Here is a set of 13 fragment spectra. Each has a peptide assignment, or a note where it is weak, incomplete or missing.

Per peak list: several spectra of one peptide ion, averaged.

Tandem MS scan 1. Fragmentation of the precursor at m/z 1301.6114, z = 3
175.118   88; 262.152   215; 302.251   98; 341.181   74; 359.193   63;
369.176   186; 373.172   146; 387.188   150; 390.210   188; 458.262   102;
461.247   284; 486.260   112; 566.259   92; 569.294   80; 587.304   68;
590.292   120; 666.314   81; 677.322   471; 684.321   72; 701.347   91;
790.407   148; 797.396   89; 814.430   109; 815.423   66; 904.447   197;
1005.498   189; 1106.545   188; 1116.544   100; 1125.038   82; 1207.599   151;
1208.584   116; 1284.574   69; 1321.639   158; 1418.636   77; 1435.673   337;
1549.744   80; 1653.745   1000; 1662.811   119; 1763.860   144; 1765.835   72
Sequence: LDSAVTNLNN(+0.98)TTTNLSEAQSRIQDADYATEVSNMSK (prob. 20%) or LDSAVTNLNNTTTN(+0.98)LSEAQSRIQDADYATEVSNMSK (prob. 15%) or LDSAVTNLN(+0.98)NTTTNLSEAQSRIQDADYATEVSNMSK (prob. 15%) or LDSAVTNLNNTTTNLSEAQSRIQDADYATEVSN(+0.98)MSK (prob. 5%)
Ions assigned (top candidate):
359.193,a4
369.176,b4-H2O
373.172,int DSAV
387.188,b4
458.262,a5
486.260,b5
566.259,y5
569.294,b6-H2O
587.304,b6
684.321,b7-NH3
701.347,b7
797.396,b8-NH3
814.430,b8
815.423,b8 isotope
1116.544,b21^2
1321.639,b25-NH3^2
1653.745,y15-H2O

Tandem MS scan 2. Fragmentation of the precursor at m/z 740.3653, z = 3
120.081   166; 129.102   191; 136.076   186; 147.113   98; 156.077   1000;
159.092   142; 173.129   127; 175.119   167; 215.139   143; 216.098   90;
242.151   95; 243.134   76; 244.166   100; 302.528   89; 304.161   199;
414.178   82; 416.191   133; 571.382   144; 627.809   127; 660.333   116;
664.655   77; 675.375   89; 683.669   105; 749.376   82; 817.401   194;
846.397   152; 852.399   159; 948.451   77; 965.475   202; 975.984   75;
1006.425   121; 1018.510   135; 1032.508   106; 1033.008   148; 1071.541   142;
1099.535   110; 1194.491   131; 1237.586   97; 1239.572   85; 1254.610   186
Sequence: LGGPNFHEIPINRPTC(+57.02)PYH (prob. 90%)
Monoisotopic mass: 2218.0742 Da
Ions assigned:
120.081,immonium F
136.076,immonium Y
156.077,y1
215.139,int EI-CO
243.134,int EI
414.178,int FHE
416.191,y3
627.809,y10^2
664.655,y16^3
683.669,y17^3
817.401,y13^2
852.399,b8
948.451,b9-NH3
965.475,b9
1032.508,b18^2
1033.008,b18^2 isotope
1237.586,y10-NH3
1254.610,y10

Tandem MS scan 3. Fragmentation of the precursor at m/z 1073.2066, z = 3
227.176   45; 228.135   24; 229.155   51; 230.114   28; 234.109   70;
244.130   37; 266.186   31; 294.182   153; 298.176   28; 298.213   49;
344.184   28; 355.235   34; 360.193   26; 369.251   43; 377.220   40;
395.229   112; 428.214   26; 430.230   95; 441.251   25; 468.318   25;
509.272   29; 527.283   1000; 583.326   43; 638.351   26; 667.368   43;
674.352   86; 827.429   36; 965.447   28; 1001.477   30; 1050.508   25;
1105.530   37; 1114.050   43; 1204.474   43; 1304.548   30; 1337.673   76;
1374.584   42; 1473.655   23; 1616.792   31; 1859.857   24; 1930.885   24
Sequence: LLAAVNQTLVSFDHSLTDGDEVAFFPPVTGG (prob. 90%)
Monoisotopic mass: 3216.5979 Da
Ions assigned:
227.176,b2
230.114,int QT
234.109,y3
294.182,int PPV
298.176,int PVT
298.213,b3
355.235,int LAAV
369.251,b4
395.229,int PPVT
430.230,y5
441.251,int FPPV
468.318,b5
509.272,y6-H2O
527.283,y6
674.352,y7
1105.530,b21-NH3^2
1114.050,b21^2

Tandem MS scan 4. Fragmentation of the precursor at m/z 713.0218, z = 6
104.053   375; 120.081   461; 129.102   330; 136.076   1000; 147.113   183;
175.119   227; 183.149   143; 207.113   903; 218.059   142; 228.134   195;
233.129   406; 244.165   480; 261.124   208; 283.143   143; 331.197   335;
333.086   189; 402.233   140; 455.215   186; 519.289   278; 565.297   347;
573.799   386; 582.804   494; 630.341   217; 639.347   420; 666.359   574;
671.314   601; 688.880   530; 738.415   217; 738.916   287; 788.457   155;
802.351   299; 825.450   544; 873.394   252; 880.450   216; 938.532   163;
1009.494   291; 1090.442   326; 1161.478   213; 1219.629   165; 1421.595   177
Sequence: KLEEHGALANTIVVVATASESAALQ(+0.98)YLAPYAGC(+57.02)AMGEYFR (prob. 55%) or KLEEHGALAN(+0.98)TIVVVATASESAALQYLAPYAGC(+57.02)AMGEYFR (prob. 35%)
Ions assigned (top candidate):
104.053,immonium M
120.081,immonium F
136.076,immonium Y
175.119,y1
218.059,int GC(+57.02)
233.129,int PY-CO
261.124,int PY
573.799,b11-H2O^2
582.804,b11^2
630.341,b12-H2O^2
639.347,b12^2
671.314,y5
688.880,b13^2
738.415,b14^2
738.916,b14^2 isotope
802.351,y6
873.394,y7
1090.442,y9
1161.478,y10
1421.595,y12

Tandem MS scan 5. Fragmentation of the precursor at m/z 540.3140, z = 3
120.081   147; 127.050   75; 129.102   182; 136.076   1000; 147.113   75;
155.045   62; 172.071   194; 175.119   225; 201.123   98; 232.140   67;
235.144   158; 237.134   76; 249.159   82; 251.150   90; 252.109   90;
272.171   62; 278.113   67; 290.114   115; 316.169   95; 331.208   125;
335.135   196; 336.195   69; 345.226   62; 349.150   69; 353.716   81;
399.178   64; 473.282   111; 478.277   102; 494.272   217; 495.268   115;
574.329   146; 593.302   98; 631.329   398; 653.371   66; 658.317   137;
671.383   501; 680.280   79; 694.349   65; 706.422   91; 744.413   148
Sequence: KIVHIDIEPTQIGR (prob. 99%)
Monoisotopic mass: 1617.9202 Da
Ions assigned:
175.119,y1
232.140,y2
336.195,y6^2
345.226,y3
353.716,b6^2
473.282,y4
574.329,y5
631.329,y11-NH3^2
653.371,y6-H2O
671.383,y6
706.422,b6

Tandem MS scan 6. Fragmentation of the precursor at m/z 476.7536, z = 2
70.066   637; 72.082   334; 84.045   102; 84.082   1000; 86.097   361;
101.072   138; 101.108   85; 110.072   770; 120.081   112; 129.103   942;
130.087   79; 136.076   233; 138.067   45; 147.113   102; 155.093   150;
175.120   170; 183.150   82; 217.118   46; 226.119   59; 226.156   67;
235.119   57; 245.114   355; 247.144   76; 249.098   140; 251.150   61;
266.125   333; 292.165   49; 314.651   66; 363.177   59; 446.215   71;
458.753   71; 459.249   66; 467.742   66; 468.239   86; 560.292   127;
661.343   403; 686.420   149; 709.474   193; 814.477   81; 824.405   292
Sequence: KYTWQAR (prob. 99%)
Monoisotopic mass: 951.4926 Da
Ions assigned:
84.045,immonium Q-NH3
84.082,immonium K-NH3
101.072,immonium Q
101.108,a1
136.076,immonium Y
175.120,y1
292.165,b2
468.239,parent-NH3^2
560.292,y4
661.343,y5
824.405,y6

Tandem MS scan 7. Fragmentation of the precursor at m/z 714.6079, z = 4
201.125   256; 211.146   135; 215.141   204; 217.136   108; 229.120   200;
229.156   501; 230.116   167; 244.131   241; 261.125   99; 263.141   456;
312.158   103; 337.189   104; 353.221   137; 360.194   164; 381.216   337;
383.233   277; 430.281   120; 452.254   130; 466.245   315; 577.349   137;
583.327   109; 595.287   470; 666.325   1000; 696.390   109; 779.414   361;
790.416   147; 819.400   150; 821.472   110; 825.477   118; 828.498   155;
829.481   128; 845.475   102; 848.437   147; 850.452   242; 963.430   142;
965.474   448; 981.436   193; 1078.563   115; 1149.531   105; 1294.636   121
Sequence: LGYSWTDSAPAVSLLDTLDALAEYQR (prob. 90%)
Monoisotopic mass: 2854.4025 Da
Ions assigned:
201.125,int SL
215.141,int TL
229.120,int LD
466.245,y3
595.287,y4
666.325,y5
779.414,y6
850.452,y7
963.430,b9-H2O
965.474,y8
981.436,b9
1078.563,y9
1149.531,b11
1294.636,y11

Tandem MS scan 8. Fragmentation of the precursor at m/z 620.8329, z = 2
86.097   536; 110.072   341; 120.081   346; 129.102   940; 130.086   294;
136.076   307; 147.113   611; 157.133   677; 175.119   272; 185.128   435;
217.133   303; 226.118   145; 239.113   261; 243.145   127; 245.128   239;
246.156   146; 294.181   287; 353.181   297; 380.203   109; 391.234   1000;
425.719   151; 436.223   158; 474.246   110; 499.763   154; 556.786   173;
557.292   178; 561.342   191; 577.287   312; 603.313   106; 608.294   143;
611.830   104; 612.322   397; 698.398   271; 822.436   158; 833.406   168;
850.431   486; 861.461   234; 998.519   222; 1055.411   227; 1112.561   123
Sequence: KNHYHGLPFK (prob. 99%)
Monoisotopic mass: 1239.6513 Da
Ions assigned:
86.097,immonium L/I
110.072,immonium H
120.081,immonium F
129.102,y1-H2O
130.086,y1-NH3
136.076,immonium Y
147.113,y1
217.133,int PF-CO
226.118,b2-NH3
243.145,b2
245.128,int PF
294.181,y2
380.203,b3
391.234,y3
425.719,b7^2
474.246,b8^2
499.763,y8^2
556.786,y9^2
557.292,y9^2 isotope
561.342,y5
611.830,parent-H2O^2
612.322,parent-NH3^2
698.398,y6
822.436,a7
833.406,b7-NH3
850.431,b7
861.461,y7
998.519,y8
1112.561,y9

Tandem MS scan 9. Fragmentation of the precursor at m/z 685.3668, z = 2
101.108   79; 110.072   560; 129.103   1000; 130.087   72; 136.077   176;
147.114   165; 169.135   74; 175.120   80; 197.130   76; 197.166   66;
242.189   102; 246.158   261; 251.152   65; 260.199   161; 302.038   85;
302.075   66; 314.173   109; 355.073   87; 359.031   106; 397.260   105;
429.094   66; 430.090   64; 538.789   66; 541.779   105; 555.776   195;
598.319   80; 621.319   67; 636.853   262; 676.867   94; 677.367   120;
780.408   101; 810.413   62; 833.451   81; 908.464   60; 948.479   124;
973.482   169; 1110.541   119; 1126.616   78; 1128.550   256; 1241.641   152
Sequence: KLGYQGYYHLK (prob. 99%)
Monoisotopic mass: 1368.7190 Da
Ions assigned:
101.108,a1
110.072,immonium H
129.103,y1-H2O
130.087,y1-NH3
136.077,immonium Y
147.114,y1
242.189,b2
251.152,int HL
260.199,y2
397.260,y3
555.776,b9^2
621.319,y10^2
676.867,parent-NH3^2
677.367,parent-NH3^2 isotope
780.408,y6
810.413,b7
908.464,y7
973.482,b8
1110.541,b9
1128.550,y9
1241.641,y10

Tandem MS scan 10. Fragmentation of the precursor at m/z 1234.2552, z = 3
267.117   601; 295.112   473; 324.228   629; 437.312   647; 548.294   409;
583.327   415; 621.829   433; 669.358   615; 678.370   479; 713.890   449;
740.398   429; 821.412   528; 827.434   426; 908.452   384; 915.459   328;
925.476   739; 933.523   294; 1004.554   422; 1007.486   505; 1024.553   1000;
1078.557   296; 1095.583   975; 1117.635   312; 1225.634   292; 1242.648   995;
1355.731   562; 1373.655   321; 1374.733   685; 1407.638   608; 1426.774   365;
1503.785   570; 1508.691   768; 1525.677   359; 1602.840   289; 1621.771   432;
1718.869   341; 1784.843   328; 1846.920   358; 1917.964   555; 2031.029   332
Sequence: LGGAQEIANAVAFLASDEAAYITGETLHVN(+0.98)GGMYM(+15.99)V (prob. 45%) or LGGAQEIANAVAFLASDEAAYITGETLHVN(+0.98)GGM(+15.99)YMV (prob. 45%)
Ions assigned (top candidate):
267.117,int MY-CO
295.112,int MY
669.358,b7
740.398,b8
908.452,b10-NH3
925.476,b10
1024.553,b11
1078.557,b12-NH3
1095.583,b12
1225.634,b13-NH3
1242.648,b13
1355.731,b14
1426.774,b15
1525.677,y14

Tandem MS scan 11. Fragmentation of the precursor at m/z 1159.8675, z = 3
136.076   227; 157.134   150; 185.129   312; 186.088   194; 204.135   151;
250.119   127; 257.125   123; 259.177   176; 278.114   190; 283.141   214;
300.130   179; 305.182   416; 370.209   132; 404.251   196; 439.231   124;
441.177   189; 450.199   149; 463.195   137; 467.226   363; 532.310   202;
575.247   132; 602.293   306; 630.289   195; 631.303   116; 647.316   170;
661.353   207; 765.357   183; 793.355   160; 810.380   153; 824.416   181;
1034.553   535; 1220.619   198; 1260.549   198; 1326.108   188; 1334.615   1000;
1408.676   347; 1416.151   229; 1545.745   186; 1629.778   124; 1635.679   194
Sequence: LAGQNYYPGQYEFQC(+57.02)LHGMGEPLYEQVTGK (prob. 90%)
Monoisotopic mass: 3476.5806 Da
Ions assigned:
136.076,immonium Y
157.134,a2
185.129,b2
186.088,int GQ
204.135,y2
250.119,int NY-CO
257.125,int AGQ
278.114,int NY
283.141,int PGQ
300.130,int GQN
305.182,y3
370.209,b4
404.251,y4
441.177,int NYY
463.195,int GQNY
467.226,b5-NH3
532.310,y5
575.247,int PGQYE
630.289,b6-NH3
631.303,int PLYEQ
647.316,b6
661.353,y6
793.355,b7-NH3
810.380,b7
824.416,y7
1034.553,y9
1220.619,y11
1326.108,y23-NH3^2
1334.615,y23^2
1408.676,y13
1416.151,y24^2
1545.745,y14

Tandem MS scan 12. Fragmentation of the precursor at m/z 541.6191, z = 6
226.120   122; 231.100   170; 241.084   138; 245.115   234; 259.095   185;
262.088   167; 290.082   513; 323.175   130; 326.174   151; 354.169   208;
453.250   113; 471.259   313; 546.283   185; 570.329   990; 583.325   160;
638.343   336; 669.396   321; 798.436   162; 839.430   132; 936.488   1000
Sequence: KNLDVVETIC(+57.02)ELLEELAPNKPHGVAHYR (prob. 90%)
Monoisotopic mass: 3243.6710 Da
Ions assigned:
226.120,b2-NH3
231.100,int ET
241.084,int EE-H2O
259.095,int EE
262.088,int C(+57.02)E-CO
290.082,int C(+57.02)E
323.175,y5^2
453.250,b4-H2O
471.259,b4
546.283,y4
570.329,b5
638.343,y11^2
669.396,b6
798.436,b7
839.430,y7
936.488,y8

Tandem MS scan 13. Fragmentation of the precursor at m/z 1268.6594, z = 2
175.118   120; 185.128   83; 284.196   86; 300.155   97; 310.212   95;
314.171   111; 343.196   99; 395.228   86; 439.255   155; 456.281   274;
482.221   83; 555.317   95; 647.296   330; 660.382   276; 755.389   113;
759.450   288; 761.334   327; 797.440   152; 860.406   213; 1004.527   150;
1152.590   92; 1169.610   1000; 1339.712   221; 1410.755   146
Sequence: LAEGLLEAAEEAGIPLVVNHVGGMF (prob. 90%)
Monoisotopic mass: 2535.3043 Da
Ions assigned:
185.128,b2
284.196,int GLL
300.155,int EGL
310.212,int PLV
314.171,b3
647.296,y6
660.382,int PLVVNH
761.334,y7
797.440,b8
860.406,y8
1152.590,y11-NH3
1169.610,y11
1339.712,y13
1410.755,y14

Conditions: Source organism: Escherichia coli. Fragmentation by HCD.